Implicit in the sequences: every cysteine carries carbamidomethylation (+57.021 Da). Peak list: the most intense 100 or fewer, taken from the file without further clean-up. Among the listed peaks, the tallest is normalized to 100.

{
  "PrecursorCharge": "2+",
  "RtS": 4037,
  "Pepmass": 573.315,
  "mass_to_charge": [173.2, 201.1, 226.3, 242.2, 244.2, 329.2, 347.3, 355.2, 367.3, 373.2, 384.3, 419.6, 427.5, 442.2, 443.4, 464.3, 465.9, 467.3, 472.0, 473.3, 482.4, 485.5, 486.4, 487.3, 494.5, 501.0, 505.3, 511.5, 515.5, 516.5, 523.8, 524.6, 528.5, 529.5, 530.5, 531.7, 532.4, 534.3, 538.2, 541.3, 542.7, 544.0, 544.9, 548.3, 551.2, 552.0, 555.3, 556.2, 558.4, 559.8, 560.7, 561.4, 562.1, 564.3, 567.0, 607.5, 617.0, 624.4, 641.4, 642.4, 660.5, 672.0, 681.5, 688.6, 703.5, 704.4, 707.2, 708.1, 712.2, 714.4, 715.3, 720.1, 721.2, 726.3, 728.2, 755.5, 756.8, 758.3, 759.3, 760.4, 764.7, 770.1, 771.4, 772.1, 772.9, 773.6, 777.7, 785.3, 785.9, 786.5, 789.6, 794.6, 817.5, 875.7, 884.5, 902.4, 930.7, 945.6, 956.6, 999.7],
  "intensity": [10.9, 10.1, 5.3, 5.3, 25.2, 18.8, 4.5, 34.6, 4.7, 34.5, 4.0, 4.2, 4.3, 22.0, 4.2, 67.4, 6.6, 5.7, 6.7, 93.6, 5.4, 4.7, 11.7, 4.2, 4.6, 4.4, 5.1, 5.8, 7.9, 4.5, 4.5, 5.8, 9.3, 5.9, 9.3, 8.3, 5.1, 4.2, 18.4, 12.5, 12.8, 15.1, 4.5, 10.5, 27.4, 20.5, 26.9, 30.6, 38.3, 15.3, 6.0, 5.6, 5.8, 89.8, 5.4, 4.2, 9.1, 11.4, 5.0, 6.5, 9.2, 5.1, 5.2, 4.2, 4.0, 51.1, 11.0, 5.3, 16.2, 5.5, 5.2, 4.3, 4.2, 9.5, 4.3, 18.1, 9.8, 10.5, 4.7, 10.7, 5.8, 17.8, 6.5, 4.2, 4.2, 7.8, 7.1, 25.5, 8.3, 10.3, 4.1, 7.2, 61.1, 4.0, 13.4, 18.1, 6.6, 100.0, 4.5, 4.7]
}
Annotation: [(244.2, "y2+ +PK"), (373.2, "y3+ +E"), (486.4, "y4+ +I"), (704.4, "y6+ +MS"), (817.5, "y7+ +I"), (945.6, "y8+ +Q"), (473.3, "y8++"), (201.1, "b2+ +TV"), (329.2, "b3+ +Q"), (442.2, "b4+ +I"), (902.4, "b8+"), (999.7, "b9+ +P"), (355.2, "y3-H2O+"), (642.4, "b6-H2O+"), (755.5, "b7-H2O+"), (884.5, "b8-H2O+"), (173.2, "a2+"), (555.3, "b5-H2O+ or y5-H2O+"), (564.3, "precursor-H2O++"), (487.3, "y4+ iso1")]
Putative peptide: TVQIMSIEPK
ID confidence: 0.99
Formula: C50H88N12O16S
Monoisotopic mass: 1144.6162 Da
Share of listed intensity explained: 47%
Bonds covered: 7 of 9
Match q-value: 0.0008
From protein: Penicillin-binding protein 3 (pbpC, P42971)
Measured neutral mass: 1144.615 Da
Stretches of unproven order: T1-V2, M5-S6

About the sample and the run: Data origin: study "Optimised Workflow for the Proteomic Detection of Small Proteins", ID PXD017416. The sample originates from Bacillus subtilis subsp. subtilis str. 168. Sample conditions: strain: 168 trp+; material: cells; extract: Lys-C digest; method: LTQ Orbitrap Elite, CID. For these spectra the fragmentation method was CID. Fragment masses are of low resolution, good to about 0.5 m/z.